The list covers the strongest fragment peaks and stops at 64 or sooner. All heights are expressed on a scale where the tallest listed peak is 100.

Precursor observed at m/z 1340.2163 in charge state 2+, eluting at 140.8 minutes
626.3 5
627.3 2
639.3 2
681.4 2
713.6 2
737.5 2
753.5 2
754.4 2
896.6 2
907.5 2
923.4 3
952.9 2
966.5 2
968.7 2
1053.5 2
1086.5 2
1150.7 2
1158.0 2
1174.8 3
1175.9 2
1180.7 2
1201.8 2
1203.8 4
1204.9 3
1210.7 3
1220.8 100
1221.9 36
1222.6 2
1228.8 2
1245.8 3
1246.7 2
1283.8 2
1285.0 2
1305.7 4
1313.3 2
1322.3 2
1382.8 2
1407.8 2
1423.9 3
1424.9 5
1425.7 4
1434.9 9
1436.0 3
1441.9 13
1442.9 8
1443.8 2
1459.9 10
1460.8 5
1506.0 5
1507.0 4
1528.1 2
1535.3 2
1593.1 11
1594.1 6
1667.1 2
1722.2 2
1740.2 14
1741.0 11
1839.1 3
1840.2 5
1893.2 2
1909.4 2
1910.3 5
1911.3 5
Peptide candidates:
1. LEDNANIAVFSATIPQQLQPFLNK(+8.01) 90%
Mods: a heavy SILAC label on K24
Elemental formula: C115[13C]6H191N29[15N]2O37
Monoisotopic mass: 2678.4159 Da
Precursor error: +0.8 ppm
Matched intensity: 77%
Cleavages seen: 10 of 23
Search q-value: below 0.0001
Species: Staphylococcus aureus
Assigned peaks: 626.3 -> y5 | 627.3 -> y5 isotope | 737.5 -> y6-NH3 | 753.5 -> b7-NH3 | 754.4 -> y6 | 923.4 -> b9-NH3 | 1174.8 -> b11 | 1175.9 -> b11 isotope | 1203.8 -> y10-NH3 | 1204.9 -> y10-NH3 isotope | 1220.8 -> y10 | 1221.9 -> y10 isotope | 1228.8 -> b12-NH3 | 1245.8 -> b12 | 1246.7 -> b12 isotope | 1283.8 -> y23^2 | 1434.9 -> y12 | 1436.0 -> y12 isotope | 1441.9 -> b14-H2O | 1459.9 -> b14 | 1460.8 -> b14 isotope | 1506.0 -> y13 | 1507.0 -> y13 isotope | 1593.1 -> y14 | 1594.1 -> y14 isotope | 1722.2 -> y15-H2O | 1740.2 -> y15 | 1741.0 -> y15 isotope | 1839.1 -> y16 | 1910.3 -> y17 | 1911.3 -> y17 isotope

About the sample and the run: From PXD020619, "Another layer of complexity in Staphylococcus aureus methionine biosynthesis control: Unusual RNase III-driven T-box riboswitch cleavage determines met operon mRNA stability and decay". This one is from Staphylococcus aureus subsp. aureus str. Newman. The protein sample was treated with trypsin for digestion. Fragmentation technique: CID. Low-resolution MS/MS; allow 0.5 m/z on fragment masses.